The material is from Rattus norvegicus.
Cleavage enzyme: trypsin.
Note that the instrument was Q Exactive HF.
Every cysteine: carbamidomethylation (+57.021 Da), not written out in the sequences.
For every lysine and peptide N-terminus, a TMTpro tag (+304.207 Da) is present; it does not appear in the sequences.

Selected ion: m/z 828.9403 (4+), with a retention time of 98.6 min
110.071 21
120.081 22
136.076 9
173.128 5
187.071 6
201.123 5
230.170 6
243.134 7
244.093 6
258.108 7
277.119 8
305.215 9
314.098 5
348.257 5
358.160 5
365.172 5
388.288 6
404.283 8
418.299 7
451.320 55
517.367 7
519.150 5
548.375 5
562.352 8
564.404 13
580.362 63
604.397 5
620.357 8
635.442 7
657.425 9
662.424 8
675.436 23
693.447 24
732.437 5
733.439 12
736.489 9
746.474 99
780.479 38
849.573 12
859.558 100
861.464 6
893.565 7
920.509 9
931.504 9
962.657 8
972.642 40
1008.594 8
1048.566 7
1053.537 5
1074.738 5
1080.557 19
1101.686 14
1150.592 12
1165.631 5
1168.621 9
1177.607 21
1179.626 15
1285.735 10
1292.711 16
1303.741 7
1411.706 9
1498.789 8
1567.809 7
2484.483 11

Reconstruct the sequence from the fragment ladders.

The 4+ precursor ion, m/z 828.9403, has neutral mass 3311.732 Da.

Starting from water plus a proton (19.018), the y series reads from the C-terminus:
y1 451.320: +432.302 = K(+304.21)
y2 580.362: +129.042 = E
y3 693.447: +113.085 = L/I
y4 780.479: +87.032 = S
y5 893.565: +113.086 = L/I
y6 1008.594: +115.029 = D
y7 1168.621: +160.027 = C(+57.02)
y9 1411.706: +243.085 = possibly D + Q, or E + N, or G + W (order not shown)
Difference between MH+ and the last y ion: 1901.03 = residues left unassigned

The b-ion series, read from the N-terminus, with a start of 1.007 (one proton):
b1 404.283: +403.276 = V with the terminal +304.21
b2 517.367: +113.084 = L/I
b3 604.397: +87.030 = S
b4 675.436: +71.039 = A
b5 746.474: +71.038 = A
b6 859.558: +113.084 = L/I
b7 972.642: +113.084 = L/I
b8 1101.686: +129.044 = E
b10 1303.741: +202.055 = possibly D + S (order not shown)

b 1303.741 plus y 1411.706 differs from the neutral mass plus two protons by 598.30 = residues left unassigned

Sequence with mass gaps: VLSAALLE{202.055}{598.30}{243.085}CDLSLEK. L is written for L/I.

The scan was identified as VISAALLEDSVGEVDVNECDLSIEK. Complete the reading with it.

202.055 Da is DS, whose residues add up to 202.059.
598.30 Da is VGEVDV, whose residues add up to 598.296.
243.085 Da is NE, whose residues add up to 243.086.
Its calculated mass is 3311.730 Da, and the precursor gives 3311.732.

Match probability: 99%
Identified fragments:
859.56,b6+
746.47,b5+
580.36,y2+
451.32,y1+
972.64,b7+
780.48,y4+
693.45,y3+
675.44,b4+
1101.69,b8+
1285.74,b10-H2O+
657.43,b4-H2O+
1168.62,y7+
305.22,cleaved tag
1411.71,y9+
404.28,b1+
562.35,y2-H2O+
1008.59,y6+
517.37,b2+
893.57,y5+
1303.74,b10+
243.13,int(LE)
187.07,int(GE)
244.09,int(NE)
519.15,int(NECD)
173.13,int(IS-CO)
604.40,b3+
358.16,int(LED)
201.12,int(IS)